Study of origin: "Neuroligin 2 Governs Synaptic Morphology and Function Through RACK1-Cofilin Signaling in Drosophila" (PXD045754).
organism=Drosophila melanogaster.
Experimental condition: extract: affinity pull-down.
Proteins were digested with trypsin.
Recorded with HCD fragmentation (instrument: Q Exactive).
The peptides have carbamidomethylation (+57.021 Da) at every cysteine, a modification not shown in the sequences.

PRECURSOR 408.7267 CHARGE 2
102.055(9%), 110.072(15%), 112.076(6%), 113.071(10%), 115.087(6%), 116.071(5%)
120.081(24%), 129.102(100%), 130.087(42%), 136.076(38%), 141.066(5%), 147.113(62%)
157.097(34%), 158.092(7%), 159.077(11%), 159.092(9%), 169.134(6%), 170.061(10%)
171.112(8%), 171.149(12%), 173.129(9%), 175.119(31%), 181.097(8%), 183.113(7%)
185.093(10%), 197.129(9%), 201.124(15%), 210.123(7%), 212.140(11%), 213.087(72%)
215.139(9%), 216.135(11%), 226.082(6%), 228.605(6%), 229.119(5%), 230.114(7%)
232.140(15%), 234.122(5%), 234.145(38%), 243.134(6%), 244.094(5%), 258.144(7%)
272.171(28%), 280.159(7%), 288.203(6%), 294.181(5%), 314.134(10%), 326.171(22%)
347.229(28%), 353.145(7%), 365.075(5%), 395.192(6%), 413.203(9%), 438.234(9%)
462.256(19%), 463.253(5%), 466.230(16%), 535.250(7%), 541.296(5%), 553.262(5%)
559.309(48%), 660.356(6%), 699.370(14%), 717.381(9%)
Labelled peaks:
ion	m/z
a2	129.102
int PD	213.087
y1	147.113
y5	559.309
y1-NH3	130.087
y2	234.145
b2	157.097
y3	347.229
int PDL	326.171
y4	462.256
int LS	201.124
y7-H2O	699.370
int GT	159.077
y2-H2O	216.135
int PD-CO	185.093
int TPD	314.134
int LS-CO	173.129
y7	717.381
int PDLS	413.203
int LS-H2O	183.113
b3	258.144
y5++	280.159
y6	660.356
y5-H2O	541.296
int GT-H2O	141.066
int DL	229.119
Putative peptide: VGTPDLSK (99%)
Theoretical neutral mass: 815.4389 Da; Precursor error: -0.0 ppm; Explained intensity: 61%; Protein: acetyl-CoA C-acyltransferase (Mtpbeta, O77466); Residues: 400-407; Species: Drosophila melanogaster